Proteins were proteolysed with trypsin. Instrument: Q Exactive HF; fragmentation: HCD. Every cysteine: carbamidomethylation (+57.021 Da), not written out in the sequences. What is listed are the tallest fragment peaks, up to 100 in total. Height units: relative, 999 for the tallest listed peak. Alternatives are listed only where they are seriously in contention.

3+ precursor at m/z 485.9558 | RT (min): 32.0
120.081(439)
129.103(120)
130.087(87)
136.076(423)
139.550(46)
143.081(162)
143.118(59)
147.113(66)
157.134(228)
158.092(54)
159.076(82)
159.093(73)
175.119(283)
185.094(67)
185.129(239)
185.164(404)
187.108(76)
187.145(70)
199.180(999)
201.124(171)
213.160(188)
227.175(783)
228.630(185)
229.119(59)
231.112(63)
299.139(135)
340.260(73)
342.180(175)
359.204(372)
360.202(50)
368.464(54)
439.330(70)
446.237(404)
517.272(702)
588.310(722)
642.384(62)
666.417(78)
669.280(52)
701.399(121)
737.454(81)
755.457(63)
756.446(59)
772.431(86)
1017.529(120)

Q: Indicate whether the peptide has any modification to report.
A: No modification to report.

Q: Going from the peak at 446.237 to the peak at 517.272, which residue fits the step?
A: The peaks are 71.035 apart, matching alanine (A) with residue mass 71.037.

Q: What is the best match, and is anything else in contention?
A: ILLVSGTALAASPSR
Probability: 0.99
Other possibilities: none found

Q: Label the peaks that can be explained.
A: 143.081: internal AA, 157.134: internal AL-CO, 158.092: y1-NH3, 159.076: internal GT, 175.119: y1, 185.094: internal SP, 185.129: internal AL, 185.164: internal LV-CO, 187.108: internal VS, 199.180: a2, 213.160: internal LV, 227.175: b2, 340.260: b3, 342.180: y3-NH3, 359.204: y3, 439.330: b4, 446.237: y4, 517.272: y5, 588.310: y6, 666.417: b7-H2O, 701.399: y7, 737.454: b8-H2O, 772.431: y8, 1017.529: y11

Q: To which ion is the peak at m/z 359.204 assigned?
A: The peak at m/z 359.204 is assigned to y3, which represents the last 3 residues (PSR), charge 1+.

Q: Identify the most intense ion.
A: The peak at m/z 199.180 is a2: the first 2 residues (IL), charge 1+, minus CO.

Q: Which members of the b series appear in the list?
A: b2, b3 and b4.

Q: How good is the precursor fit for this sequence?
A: The calculated m/z equals 485.9558; accordingly, the error equals -0.1 ppm.